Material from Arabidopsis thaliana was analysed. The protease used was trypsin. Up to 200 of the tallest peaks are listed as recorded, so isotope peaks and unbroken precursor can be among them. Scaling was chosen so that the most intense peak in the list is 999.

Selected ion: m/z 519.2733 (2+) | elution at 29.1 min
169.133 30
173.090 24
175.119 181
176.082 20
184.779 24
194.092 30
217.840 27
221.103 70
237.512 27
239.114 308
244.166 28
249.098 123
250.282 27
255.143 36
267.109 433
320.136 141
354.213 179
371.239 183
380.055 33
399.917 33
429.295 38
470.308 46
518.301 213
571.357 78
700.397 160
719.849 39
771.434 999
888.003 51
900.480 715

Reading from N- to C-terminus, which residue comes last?
That is arginine (R).

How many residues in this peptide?
It contains 9 residues.

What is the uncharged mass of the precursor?
Subtract 1.00728 from the m/z and multiply the result by 2: 1036.532 Da.

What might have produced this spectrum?
HEAETVPVR, 99%

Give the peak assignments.
175.119 [y1], 239.114 [a2], 249.098 [b2-18], 267.109 [b2], 320.136 [b3-18], 354.213 [y3-17], 371.239 [y3], 470.308 [y4], 571.357 [y5], 700.397 [y6], 771.434 [y7], 900.480 [y8]

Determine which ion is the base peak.
m/z 771.434 is assigned as y7, that is, the last 7 residues (AETVPVR), charge 1+.

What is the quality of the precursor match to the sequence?
Calculated m/z: 519.2724; error: +1.8 ppm.

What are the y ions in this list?
y1, y3, y4, y5, y6, y7 and y8.